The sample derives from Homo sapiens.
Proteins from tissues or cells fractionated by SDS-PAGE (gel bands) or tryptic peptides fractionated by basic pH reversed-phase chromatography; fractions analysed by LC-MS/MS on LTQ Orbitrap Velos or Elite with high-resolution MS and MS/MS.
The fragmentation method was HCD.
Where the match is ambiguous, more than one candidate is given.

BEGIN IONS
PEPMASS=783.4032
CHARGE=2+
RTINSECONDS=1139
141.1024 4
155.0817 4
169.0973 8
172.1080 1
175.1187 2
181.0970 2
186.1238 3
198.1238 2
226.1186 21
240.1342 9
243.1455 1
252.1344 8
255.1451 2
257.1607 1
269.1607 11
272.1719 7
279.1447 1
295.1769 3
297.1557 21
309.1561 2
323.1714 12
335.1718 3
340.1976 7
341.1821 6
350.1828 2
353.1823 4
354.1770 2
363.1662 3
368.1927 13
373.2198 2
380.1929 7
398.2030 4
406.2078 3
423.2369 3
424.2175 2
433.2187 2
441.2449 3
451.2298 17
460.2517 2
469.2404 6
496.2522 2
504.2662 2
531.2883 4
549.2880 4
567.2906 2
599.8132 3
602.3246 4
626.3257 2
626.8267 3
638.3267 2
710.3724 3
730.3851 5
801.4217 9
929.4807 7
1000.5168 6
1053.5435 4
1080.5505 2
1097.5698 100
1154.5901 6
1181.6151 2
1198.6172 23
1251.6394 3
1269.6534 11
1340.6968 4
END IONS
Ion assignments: PA-CO internal (141.10), GP internal (155.08), PA internal (169.10), y1 (175.12), a3 (198.12), b3 (226.12), PAA internal (240.13), y2-NH3 (255.15), a4 (269.16), y2 (272.17), b4-H2O (279.14), b4 (297.16), a5 (340.20), PAAT internal (341.18), b5-H2O (350.18), b5 (368.19), y3 (373.22), TPAQ internal (398.20), a6 (441.24), b6-H2O (451.23), y4 (460.25), b6 (469.24), PAQAQ internal (496.25), y5 (531.29), y11 2+ (549.29), PAQAQA internal (567.29), y12 2+ (599.81), y6 (602.32), y13-H2O 2+ (626.33), y13-H2O 2+ 13C (626.83), y15-H2O 2+ (710.37), y7 (730.39), y8 (801.42), y9 (929.48), y10 (1000.52), y11-NH3 (1080.55), y11 (1097.57), y12 (1198.62), y13-H2O (1251.64), y13 (1269.65), y14 (1340.70)
Possible sequences:
1. AGPAATPAQAQAASTPR (99%)
Modifications: none
Elemental formula: C65H108N22O23
Calculated mass: 1564.7958 Da
Error: -2.5 ppm
Intensity explained: 82%
Bonds covered: 14 of 16
Measured neutral mass: 1564.792 Da